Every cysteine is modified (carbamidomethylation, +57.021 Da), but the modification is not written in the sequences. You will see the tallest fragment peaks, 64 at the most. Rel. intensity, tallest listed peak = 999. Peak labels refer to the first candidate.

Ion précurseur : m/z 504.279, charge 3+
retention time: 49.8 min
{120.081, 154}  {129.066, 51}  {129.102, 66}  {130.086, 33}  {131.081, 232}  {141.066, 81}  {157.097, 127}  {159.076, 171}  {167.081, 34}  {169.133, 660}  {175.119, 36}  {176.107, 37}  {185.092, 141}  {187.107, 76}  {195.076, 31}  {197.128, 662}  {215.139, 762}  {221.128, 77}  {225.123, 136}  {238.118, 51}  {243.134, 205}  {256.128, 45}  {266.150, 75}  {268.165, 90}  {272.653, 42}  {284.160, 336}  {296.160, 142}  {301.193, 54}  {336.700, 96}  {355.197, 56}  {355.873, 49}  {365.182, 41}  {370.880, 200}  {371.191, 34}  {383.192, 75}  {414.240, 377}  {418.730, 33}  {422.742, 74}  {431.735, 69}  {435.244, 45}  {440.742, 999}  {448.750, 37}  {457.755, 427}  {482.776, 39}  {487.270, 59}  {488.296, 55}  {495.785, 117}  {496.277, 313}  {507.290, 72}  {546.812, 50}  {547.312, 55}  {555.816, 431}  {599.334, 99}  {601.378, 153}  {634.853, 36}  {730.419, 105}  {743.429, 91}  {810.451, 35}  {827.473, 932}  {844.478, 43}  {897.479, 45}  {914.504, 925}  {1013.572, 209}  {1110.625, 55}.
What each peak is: -
Match: no confident match

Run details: Digested with trypsin. Fragmentation: HCD; instrument: Orbitrap Exploris 480.